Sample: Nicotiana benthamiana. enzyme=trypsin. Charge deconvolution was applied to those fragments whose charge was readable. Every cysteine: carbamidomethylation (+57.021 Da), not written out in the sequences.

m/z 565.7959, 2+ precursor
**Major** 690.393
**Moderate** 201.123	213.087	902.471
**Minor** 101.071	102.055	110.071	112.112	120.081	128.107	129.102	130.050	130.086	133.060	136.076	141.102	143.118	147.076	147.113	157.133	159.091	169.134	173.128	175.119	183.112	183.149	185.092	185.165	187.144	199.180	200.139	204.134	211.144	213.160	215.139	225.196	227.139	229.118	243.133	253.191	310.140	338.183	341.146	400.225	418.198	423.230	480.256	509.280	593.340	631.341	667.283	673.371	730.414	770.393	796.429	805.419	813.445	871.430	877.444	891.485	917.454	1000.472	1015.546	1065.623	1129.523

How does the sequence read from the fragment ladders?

The precursor at m/z 565.7959 with charge 2+ has a neutral mass of 1129.577 Da.

y-ion series, C-terminus onward, starting at 19.018 (water plus a proton):
y1 175.119: +156.101 = R
y3 423.230: +248.111 = a gap, perhaps F + T
y4 480.256: +57.026 = G
y5 593.340: +113.084 = L/I
y6 690.393: +97.053 = P
y7 805.419: +115.026 = D
y8 902.471: +97.052 = P
y9 1015.546: +113.075 = L/I
From the end of the y ladder to the whole peptide (MH+): 115.04 = D

Partial sequence: DLPDPLG<gap 248.111>R. Any L could be I.

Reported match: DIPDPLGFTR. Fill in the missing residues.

Gap 248.111 -> FT (248.116)
Whole peptide: calculated 1129.577 Da, measured 1129.577.

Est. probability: 99%
Matched peaks: y6 at 690.393 | y8 at 902.471 | a2 at 201.123 | internal PD at 213.087 | y7 at 805.419 | internal PD-CO at 185.092 | y4 at 480.256 | imm. F at 120.081 | y5 at 593.340 | b2 at 229.118 | y1 at 175.119 | internal IP-CO at 183.149 | internal IP at 211.144 | y9 at 1015.546 | y3 at 423.230 | y6-NH3 at 673.371 | internal PDP at 310.140